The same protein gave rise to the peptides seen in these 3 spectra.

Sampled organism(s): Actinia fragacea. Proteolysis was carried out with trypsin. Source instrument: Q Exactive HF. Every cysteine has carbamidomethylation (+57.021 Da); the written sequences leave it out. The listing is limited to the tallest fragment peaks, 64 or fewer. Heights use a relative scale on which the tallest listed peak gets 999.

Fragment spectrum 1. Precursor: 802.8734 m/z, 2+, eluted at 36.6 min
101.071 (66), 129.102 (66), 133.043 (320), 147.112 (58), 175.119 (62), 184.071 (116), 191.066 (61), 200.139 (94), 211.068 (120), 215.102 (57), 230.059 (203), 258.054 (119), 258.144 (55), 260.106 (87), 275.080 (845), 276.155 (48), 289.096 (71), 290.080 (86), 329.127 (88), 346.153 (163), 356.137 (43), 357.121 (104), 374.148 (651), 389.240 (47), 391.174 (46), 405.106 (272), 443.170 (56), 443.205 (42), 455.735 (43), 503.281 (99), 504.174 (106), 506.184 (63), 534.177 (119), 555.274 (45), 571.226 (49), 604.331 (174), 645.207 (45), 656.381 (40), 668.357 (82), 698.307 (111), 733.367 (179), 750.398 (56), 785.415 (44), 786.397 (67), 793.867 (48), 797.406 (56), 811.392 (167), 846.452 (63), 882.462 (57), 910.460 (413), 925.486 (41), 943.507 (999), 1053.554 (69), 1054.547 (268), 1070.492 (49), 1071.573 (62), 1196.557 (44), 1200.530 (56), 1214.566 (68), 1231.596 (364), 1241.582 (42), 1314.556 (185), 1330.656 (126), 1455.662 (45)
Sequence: CNVCQPIETNLEK
Estimated probability: 0.99
Matched peaks:
m/z 943.507: y8
m/z 275.080: b2
m/z 374.148: b3
m/z 1231.596: y10
m/z 133.043: a1
m/z 1054.547: y9-NH3
m/z 733.367: y6
m/z 604.331: y5
m/z 346.153: a3
m/z 1330.656: y11
m/z 534.177: b4
m/z 258.054: b2-NH3
m/z 357.121: b3-NH3
m/z 503.281: y4
m/z 260.106: int VC
m/z 668.357: int PIETNL
m/z 289.096: int CQ
m/z 1053.554: y9-H2O
m/z 1214.566: y10-NH3
m/z 129.102: y1-H2O
m/z 101.071: immonium Q
m/z 846.452: y7
m/z 506.184: a4
m/z 1071.573: y9
m/z 147.112: y1
m/z 258.144: y2-H2O
m/z 276.155: y2
m/z 793.867: precursor-H2O++
m/z 389.240: y3
m/z 645.207: b5-NH3
m/z 555.274: int PIETN
m/z 356.137: b3-H2O
m/z 925.486: y8-H2O

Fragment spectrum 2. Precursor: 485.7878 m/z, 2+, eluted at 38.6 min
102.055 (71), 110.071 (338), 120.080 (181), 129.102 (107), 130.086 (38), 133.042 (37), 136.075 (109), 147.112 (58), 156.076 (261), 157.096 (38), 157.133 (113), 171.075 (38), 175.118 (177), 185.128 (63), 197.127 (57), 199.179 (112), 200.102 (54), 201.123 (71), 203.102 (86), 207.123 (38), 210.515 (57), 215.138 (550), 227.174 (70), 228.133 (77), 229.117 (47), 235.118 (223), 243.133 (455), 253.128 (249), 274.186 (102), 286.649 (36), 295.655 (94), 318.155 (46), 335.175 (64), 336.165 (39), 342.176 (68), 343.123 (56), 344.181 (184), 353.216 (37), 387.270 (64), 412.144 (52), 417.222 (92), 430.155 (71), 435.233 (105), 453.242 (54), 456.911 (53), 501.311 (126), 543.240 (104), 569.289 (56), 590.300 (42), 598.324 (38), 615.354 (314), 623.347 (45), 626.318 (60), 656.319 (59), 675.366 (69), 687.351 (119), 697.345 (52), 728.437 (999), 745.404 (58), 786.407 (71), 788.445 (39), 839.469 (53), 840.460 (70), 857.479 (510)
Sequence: IELNNIVR
Estimated probability: 0.99
Matched peaks:
m/z 728.437: y6
m/z 215.138: a2
m/z 857.479: y7
m/z 243.133: b2
m/z 615.354: y5
m/z 175.118: y1
m/z 501.311: y4
m/z 274.186: y2
m/z 228.133: int LN
m/z 102.055: immonium E
m/z 840.460: y7-NH3
m/z 342.176: int LNN
m/z 387.270: y3
m/z 839.469: y7-H2O
m/z 598.324: y5-NH3

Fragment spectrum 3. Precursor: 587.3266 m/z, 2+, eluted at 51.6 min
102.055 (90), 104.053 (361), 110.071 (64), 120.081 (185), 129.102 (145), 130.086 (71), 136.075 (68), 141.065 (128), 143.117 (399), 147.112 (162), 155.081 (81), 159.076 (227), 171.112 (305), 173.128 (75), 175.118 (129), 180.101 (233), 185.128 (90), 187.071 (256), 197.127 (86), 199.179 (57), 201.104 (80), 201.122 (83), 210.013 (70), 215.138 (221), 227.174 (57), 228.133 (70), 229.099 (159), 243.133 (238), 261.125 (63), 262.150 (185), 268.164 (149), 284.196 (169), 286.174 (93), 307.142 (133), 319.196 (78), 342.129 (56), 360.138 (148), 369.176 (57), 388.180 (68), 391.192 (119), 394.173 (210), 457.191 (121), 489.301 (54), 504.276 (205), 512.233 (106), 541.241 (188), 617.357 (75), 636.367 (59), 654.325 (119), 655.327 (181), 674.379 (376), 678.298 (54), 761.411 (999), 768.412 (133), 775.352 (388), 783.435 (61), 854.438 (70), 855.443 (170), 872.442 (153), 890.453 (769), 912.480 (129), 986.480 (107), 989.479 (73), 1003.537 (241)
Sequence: GLLESGLLESR
Estimated probability: 0.99
Matched peaks:
m/z 761.411: y7
m/z 890.453: y8
m/z 143.117: a2
m/z 674.379: y6
m/z 171.112: b2
m/z 1003.537: y9
m/z 504.276: y4
m/z 262.150: y2
m/z 284.196: b3
m/z 872.442: y8-H2O
m/z 175.118: y1
m/z 391.192: y3
m/z 102.055: immonium E
m/z 617.357: y5

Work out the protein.
Uncharacterized protein LOC116301202 (LOC116301202, A0A6P8IGY1, Actinia tenebrosa).

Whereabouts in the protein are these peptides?
GLLESGLLESR (140-150), IELNNIVR (184-191), CNVCQPIETNLEK (414-426).

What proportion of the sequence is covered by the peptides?
Sequence coverage: 32/431 residues, 7%.